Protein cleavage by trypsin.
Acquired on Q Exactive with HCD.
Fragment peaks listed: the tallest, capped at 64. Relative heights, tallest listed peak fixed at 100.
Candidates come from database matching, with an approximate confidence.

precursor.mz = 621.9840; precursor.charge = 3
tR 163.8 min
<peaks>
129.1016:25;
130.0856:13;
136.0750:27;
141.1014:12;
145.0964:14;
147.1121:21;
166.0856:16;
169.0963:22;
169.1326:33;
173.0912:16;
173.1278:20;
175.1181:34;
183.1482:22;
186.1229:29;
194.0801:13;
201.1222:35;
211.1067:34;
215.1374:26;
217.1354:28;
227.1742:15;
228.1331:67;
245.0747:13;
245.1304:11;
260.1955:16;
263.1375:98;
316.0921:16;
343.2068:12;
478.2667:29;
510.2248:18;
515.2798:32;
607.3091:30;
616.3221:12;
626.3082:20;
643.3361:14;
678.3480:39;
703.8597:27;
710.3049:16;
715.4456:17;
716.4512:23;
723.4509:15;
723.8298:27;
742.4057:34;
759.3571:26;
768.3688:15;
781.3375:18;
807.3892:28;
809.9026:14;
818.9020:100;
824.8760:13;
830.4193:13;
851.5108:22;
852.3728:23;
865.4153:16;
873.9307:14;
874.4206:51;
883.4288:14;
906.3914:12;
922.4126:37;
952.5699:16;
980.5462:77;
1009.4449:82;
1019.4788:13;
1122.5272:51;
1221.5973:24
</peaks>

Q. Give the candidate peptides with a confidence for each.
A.
#1 VQTEK[Carbamidomethyl]VLSDESEAMLK [fairly confident, 85%]

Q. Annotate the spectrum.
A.
ion	m/z
y1-H2O	129.1016
y1-NH3	130.0856
y1	147.1121
b2-NH3	211.1067
b2	228.1331
y2	260.1955
internal TEK[Carbamidomethyl]V	515.2798
b5-NH3	626.3082
b5	643.3361
y6	678.3480
y12(2+)	703.8597
b6	742.4057
y7	807.3892
y14-H2O(2+)	809.9026
y14(2+)	818.9020
y15-H2O(2+)	873.9307
y15-NH3(2+)	874.4206
y8	922.4126
y9	1009.4449
y10	1122.5272
y11	1221.5973

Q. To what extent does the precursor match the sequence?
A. Calculation gives m/z 621.9838, hence an error of +0.3 ppm.